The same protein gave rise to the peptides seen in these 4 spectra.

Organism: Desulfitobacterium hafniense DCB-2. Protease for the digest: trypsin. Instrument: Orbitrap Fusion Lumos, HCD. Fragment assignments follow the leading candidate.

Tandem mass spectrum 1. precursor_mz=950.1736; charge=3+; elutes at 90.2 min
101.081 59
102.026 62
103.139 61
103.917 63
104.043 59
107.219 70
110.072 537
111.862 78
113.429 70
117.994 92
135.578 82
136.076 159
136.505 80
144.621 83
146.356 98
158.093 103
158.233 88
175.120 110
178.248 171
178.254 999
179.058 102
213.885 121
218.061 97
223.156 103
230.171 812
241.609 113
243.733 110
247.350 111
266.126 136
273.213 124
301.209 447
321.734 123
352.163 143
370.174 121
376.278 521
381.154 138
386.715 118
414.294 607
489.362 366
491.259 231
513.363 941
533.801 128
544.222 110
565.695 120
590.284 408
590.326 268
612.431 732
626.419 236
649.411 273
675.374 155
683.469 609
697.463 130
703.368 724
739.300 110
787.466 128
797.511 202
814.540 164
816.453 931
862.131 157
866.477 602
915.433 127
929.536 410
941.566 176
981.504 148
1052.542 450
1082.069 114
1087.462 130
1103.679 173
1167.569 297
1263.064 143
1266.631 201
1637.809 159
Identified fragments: 376.278 (y1) | 489.362 (y2) | 626.419 (y3) | 697.463 (y4) | 301.209 (b1) | 590.284 (b3) | 703.368 (b4) | 816.453 (b5) | 929.536 (b6) | 533.801 (b7++) | 273.213 (a1) | 675.374 (a4) | 381.154 (HQD internal) | 110.072 (immonium H) | 230.171 (whole tag)
Suggested sequence: (+229.16)-AC(+57.02)ELLIHQDVDQEELEAHLK(+229.16) [99%]

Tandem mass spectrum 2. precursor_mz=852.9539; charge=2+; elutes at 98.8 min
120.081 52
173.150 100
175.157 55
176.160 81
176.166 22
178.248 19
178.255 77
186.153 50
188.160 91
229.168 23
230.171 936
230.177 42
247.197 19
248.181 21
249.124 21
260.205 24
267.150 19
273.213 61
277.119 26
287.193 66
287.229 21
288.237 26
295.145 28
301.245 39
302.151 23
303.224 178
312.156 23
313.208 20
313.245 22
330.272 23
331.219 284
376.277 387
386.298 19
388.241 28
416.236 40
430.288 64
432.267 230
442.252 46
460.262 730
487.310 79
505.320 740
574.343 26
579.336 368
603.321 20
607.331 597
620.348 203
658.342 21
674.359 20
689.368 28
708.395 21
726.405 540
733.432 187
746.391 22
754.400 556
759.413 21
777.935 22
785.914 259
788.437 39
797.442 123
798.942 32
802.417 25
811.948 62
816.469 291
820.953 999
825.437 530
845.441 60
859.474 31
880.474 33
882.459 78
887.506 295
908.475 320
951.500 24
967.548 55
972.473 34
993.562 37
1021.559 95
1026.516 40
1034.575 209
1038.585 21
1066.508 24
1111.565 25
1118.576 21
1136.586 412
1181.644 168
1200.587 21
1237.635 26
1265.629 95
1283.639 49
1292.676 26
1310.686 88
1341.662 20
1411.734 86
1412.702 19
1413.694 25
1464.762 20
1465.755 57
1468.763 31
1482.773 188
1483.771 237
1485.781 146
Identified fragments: 376.277 (y1) | 505.320 (y2) | 620.348 (y3) | 733.432 (y4) | 880.474 (y5) | 951.500 (y6) | 331.219 (b1) | 460.262 (b2) | 607.331 (b3) | 754.400 (b4) | 825.437 (b5) | 972.473 (b6) | 1200.587 (b8) | 487.310 (y2-H2O) | 603.321 (y3-NH3) | 816.469 (y5-CH4SO) | 887.506 (y6-CH4SO) | 1034.575 (y7-CH4SO) | 1181.644 (y8-CH4SO) | 1310.686 (y9-CH4SO) | 442.252 (b2-H2O) | 908.475 (b6-CH4SO) | 1021.559 (b7-CH4SO) | 1136.586 (b8-CH4SO) | 1265.629 (b9-CH4SO) | 303.224 (a1) | 432.267 (a2) | 579.336 (a3) | 726.405 (a4) | 797.442 (a5) | 820.953 (parent-CH4SO++) | 249.124 (EF-CO internal) | 267.150 (FF-CO internal) | 277.119 (EF internal) | 295.145 (FF internal) | 120.081 (immonium F) | 230.171 (whole tag)
Suggested sequence: (+229.16)-TEFFAM(+15.99)LDEK(+229.16) [99%]

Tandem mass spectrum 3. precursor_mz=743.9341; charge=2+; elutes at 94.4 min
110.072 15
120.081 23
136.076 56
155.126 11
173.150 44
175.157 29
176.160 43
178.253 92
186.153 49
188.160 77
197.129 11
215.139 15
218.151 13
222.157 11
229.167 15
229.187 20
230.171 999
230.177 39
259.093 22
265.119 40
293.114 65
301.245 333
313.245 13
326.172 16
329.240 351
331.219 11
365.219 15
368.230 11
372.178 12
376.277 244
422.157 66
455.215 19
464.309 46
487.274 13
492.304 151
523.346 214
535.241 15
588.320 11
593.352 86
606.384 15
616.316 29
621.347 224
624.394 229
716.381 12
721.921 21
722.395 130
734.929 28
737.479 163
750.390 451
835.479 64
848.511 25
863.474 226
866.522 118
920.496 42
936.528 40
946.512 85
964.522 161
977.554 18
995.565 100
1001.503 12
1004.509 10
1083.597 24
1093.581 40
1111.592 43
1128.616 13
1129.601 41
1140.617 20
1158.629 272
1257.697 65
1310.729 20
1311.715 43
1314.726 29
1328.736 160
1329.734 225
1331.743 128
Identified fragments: 376.277 (y1) | 523.346 (y2) | 624.394 (y3) | 737.479 (y4) | 866.522 (y5) | 995.565 (y6) | 1158.629 (y7) | 329.240 (b1) | 492.304 (b2) | 621.347 (b3) | 750.390 (b4) | 863.474 (b5) | 964.522 (b6) | 1111.592 (b7) | 606.384 (y3-H2O) | 848.511 (y5-H2O) | 977.554 (y6-H2O) | 1140.617 (y7-H2O) | 946.512 (b6-H2O) | 1093.581 (b7-H2O) | 301.245 (a1) | 464.309 (a2) | 593.352 (a3) | 722.395 (a4) | 835.479 (a5) | 936.528 (a6) | 1083.597 (a7) | 734.929 (parent-H2O++) | 197.129 (LT-H2O internal) | 215.139 (LT internal) | 259.093 (EE internal) | 265.119 (YE-CO internal) | 293.114 (YE internal) | 372.178 (EEL internal) | 422.157 (YEE internal) | 535.241 (YEEL internal) | 120.081 (immonium F) | 136.076 (immonium Y) | 230.171 (whole tag)
Suggested sequence: (+229.16)-VYEELTFK(+229.16) [99%]

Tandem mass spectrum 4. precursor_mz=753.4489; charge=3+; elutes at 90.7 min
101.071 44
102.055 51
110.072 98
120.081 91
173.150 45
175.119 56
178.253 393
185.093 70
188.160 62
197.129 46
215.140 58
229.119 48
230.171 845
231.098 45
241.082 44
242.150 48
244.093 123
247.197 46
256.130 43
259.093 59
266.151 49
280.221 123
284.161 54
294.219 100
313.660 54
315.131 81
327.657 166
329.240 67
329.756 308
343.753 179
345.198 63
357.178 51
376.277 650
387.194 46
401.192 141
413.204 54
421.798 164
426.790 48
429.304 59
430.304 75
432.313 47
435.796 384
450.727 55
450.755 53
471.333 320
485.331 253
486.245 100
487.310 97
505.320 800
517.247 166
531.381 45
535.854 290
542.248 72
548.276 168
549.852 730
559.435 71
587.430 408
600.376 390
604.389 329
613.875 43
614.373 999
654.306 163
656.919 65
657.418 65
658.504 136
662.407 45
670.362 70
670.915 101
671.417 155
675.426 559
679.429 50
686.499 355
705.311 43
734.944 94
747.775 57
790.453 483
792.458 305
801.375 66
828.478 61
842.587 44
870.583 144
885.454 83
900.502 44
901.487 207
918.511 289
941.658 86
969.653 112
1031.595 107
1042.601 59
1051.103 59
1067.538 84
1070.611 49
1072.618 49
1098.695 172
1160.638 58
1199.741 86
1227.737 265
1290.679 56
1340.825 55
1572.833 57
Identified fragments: 376.277 (y1) | 505.320 (y2) | 604.389 (y3) | 675.426 (y4) | 790.453 (y5) | 918.511 (y6) | 1031.595 (y7) | 1160.638 (y8) | 1572.833 (y12) | 587.430 (b1) | 294.219 (b1++) | 686.499 (b2) | 343.753 (b2++) | 870.583 (b4) | 435.796 (b4++) | 969.653 (b5) | 485.331 (b5++) | 1098.695 (b6) | 549.852 (b6++) | 1227.737 (b7) | 614.373 (b7++) | 1340.825 (b8) | 670.915 (b8++) | 734.944 (b9++) | 792.458 (b10++) | 487.310 (y2-H2O) | 657.418 (y4-H2O) | 900.502 (y6-H2O) | 901.487 (y6-NH3) | 450.755 (y6-H2O++) | 426.790 (b4-H2O++) | 662.407 (b8-NH3++) | 559.435 (a1) | 658.504 (a2) | 842.587 (a4) | 941.658 (a5) | 1199.741 (a7) | 747.775 (parent-NH3+++) | 185.093 (PS internal) | 197.129 (VP internal) | 229.119 (VE internal) | 231.098 (EE-CO internal) | 241.082 (EE-H2O internal) | 242.150 (IQ internal) | 244.093 (QD internal) | 259.093 (EE internal) | 266.151 (VPS-H2O internal) | 284.161 (VPS internal) | 315.131 (QDA internal) | 357.178 (IQD internal) | 413.204 (PSVE internal) | 542.248 (PSVEE internal) | 101.071 (immonium Q) | 102.055 (immonium E) | 230.171 (whole tag) | 671.417 (b8++ iso1)
Suggested sequence: (+229.16)-K(+229.16)VPSVEEIQDAVEK(+229.16) [99%]

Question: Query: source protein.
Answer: Anaerobic ribonucleoside-triphosphate reductase (Dhaf_0351, B8G1P5).

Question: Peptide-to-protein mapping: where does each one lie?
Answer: KVPSVEEIQDAVEK (57-70), VYEELTFK (104-111), ACELLIHQDVDQEELEAHLK (254-273), TEFFAMLDEK (499-508).

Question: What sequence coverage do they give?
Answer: The sequence coverage is 52 of 789 residues, equal to 7%.